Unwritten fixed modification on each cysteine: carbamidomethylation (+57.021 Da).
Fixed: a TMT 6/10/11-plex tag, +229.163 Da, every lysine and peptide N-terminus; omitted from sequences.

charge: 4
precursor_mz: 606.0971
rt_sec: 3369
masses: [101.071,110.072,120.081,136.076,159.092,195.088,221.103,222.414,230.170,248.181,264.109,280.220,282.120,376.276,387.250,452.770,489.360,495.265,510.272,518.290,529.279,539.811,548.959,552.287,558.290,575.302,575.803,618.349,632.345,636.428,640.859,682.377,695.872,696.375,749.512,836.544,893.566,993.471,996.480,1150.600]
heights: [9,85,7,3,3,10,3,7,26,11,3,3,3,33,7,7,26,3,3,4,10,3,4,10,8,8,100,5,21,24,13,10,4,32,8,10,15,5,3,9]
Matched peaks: y1 +K = 376.276, y2 +L = 489.360, y3 +F = 636.428, y4 +L = 749.512, y5 +S = 836.544, y6 +G = 893.566, b3^2 +KGE = 387.250, b4^2 +M = 452.770, b5^2 +M = 518.290, b6 +D = 1150.600, b6^2 = 575.803, b7^2 +L = 632.345, b8^2 +Q = 696.375, b9^3 +H = 510.272, b10^3 +G = 529.279, b11^3 +S = 558.290, int HG = 195.088, int HGS-18 = 264.109, int HGS = 282.120, imm Q = 101.071, imm H = 110.072, imm F = 120.081, intact tag = 230.170
Putative peptide: KGEMMDLQHGSLFLK (99%)
PTMs: only the fixed ones
Calculated mass: 2420.3528 Da
Precursor mass error: +2.7 ppm
Matched intensity: 82%
Backbone bonds with an ion: 12 of 14
Source protein: L-lactate dehydrogenase A chain (Ldha, P06151)
Peptide ends: one end was not made by the enzyme
Order taken from the database: K1-E3

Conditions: The material is from Mus musculus. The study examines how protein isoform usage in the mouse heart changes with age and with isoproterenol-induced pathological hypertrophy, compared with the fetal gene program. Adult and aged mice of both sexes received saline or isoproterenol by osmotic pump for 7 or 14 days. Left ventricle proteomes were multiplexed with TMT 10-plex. Left ventricles homogenized and sonicated, trypsin digested, TMT 10-plex labelled, high-pH reversed-phase fractionated; nanoLC on Easy-nLC, 120 min gradient, Q-Exactive HF DDA top 15. Sample details: strain: C57BL/6J; material: heart left ventricle. Enzyme used for proteolysis: trypsin. Fragmentation: HCD.